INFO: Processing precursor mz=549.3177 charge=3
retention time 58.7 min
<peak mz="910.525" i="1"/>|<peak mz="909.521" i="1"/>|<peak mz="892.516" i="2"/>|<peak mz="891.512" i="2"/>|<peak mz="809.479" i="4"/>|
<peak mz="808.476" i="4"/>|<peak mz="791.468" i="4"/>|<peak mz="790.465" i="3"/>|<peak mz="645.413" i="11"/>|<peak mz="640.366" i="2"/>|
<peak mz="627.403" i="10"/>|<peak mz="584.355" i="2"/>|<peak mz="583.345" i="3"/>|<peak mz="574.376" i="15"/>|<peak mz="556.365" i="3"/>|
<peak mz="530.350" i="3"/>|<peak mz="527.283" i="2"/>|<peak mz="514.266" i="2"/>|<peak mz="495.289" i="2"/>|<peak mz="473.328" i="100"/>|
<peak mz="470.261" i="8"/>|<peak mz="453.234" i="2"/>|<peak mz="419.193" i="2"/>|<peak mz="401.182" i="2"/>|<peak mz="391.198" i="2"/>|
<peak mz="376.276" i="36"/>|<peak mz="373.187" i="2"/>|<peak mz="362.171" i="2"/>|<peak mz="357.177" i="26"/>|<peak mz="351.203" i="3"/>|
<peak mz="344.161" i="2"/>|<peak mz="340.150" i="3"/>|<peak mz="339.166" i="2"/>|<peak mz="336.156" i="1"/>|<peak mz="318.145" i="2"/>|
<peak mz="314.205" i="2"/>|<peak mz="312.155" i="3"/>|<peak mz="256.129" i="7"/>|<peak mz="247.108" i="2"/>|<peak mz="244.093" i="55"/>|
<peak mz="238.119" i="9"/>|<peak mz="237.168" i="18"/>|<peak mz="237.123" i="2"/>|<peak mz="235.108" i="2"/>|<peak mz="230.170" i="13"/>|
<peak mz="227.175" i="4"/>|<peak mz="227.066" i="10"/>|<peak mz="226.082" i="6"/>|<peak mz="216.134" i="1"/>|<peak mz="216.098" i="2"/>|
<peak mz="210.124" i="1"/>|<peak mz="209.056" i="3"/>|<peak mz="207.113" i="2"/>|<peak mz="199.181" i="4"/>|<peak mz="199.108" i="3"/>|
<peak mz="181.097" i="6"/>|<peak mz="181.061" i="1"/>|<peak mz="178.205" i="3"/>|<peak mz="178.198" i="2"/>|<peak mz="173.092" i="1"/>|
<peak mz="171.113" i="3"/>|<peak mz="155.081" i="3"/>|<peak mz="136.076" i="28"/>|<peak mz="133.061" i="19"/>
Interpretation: DQLLLGPTYATPK(+229.16) (prob. 99%)
Modifications: a TMT 6/10/11-plex tag on K13
Calculated monoisotopic mass: 1644.9290 Da
Intensity explained: 87%
Cleavages seen: 11 of 12
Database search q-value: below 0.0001
From protein: Trifunctional enzyme subunit beta, mitochondrial (Hadhb, Q99JY0)
Residues: 350-362
Protein's organism: Mus musculus
Stretches of unproven order: D1-Q2
Matched peaks:
376.276	y1+
473.328	y2+
237.168	y2++
574.376	y3+
645.413	y4+
808.476	y5+
909.521	y6+
244.093	b2+
357.177	b3+
470.261	b4+
583.345	b5+
640.366	b6+
556.365	y3-H2O+
627.403	y4-H2O+
314.205	y4-H2O++
790.465	y5-H2O+
891.512	y6-H2O+
226.082	b2-H2O+
227.066	b2-NH3+
339.166	b3-H2O+
340.150	b3-NH3+
453.234	b4-NH3+
216.098	a2+
155.081	int. GP
171.113	int. LG
173.092	int. AT
181.097	int. PT-H2O
199.108	int. PT
199.181	int. LL-CO
207.113	int. YA-CO
227.175	int. LL
235.108	int. YA
238.119	int. GPT-H2O
256.129	int. GPT
318.145	int. TYA-H2O
336.156	int. TYA
344.161	int. PTY-H2O
362.171	int. PTY
419.193	int. GPTY
136.076	imm(Y)
230.170	intact tag
809.479	y5+ isotope
910.525	y6+ isotope

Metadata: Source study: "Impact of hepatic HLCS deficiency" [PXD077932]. The origin of the sample is Mus musculus. Sample conditions: run type: fraction series; material: liver; genotype: Hlcs floxed; time: 24 h fasted; tmt mix: eGFP-injected control and iCre-injected Hlcs liver knockout; fraction: 14. The protein sample was treated with trypsin for digestion. Acquisition: HCD on Orbitrap Fusion Lumos.